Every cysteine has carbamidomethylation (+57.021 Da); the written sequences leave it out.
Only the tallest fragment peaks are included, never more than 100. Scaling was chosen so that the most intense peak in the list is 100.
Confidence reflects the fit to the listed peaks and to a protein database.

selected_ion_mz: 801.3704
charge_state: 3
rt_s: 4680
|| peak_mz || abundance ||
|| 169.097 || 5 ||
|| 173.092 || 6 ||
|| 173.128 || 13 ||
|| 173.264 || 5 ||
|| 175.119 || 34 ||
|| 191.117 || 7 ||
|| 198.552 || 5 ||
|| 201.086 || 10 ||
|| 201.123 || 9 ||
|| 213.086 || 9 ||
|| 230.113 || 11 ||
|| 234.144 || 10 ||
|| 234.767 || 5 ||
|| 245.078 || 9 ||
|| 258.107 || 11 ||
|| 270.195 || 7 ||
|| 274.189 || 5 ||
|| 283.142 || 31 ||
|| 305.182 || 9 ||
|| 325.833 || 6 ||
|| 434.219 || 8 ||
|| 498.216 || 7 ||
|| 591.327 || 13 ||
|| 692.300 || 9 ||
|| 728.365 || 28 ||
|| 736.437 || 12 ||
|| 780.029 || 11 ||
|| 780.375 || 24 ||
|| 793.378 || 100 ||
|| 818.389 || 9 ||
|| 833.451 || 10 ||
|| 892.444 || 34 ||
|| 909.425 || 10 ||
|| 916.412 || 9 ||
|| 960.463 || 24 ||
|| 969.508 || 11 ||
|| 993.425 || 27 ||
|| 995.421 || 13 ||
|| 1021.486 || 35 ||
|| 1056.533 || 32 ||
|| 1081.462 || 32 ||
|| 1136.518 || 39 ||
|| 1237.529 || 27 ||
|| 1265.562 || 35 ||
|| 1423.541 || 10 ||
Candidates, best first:
1) RLTGYSDVEDELDEM[Oxidation]KAEASK - high, 99%
Chemical formula: C99H160N26O41S; Error: -2.5 ppm; Bonds covered: 12 of 20; Protein: Major facilitator superfamily (MFS) profile domain-containing protein (MEDL_19721, A0A8S3REW9); Residues: 278-298; Taxon: Mytilus edulis
Identified fragments:
ion	m/z
y2	234.14
y3	305.18
y4	434.22
y7	780.38
y8	909.43
b2	270.20
b5	591.33
b7	793.38
b8	892.44
b9	1021.49
b10	1136.52
b11	1265.56
y9-CH4SO	960.46

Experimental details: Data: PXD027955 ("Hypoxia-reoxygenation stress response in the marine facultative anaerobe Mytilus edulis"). The sample comes from Mytilus edulis. Conditions of this sample: material: digestive gland mitochondria; extract: phosphoprotein enrichment; treatment: hypoxia-reoxygenation (10 min anoxia, 15 min reoxygenation). Proteins were digested with trypsin. The mass spectrometer used for acquisition was Q Exactive.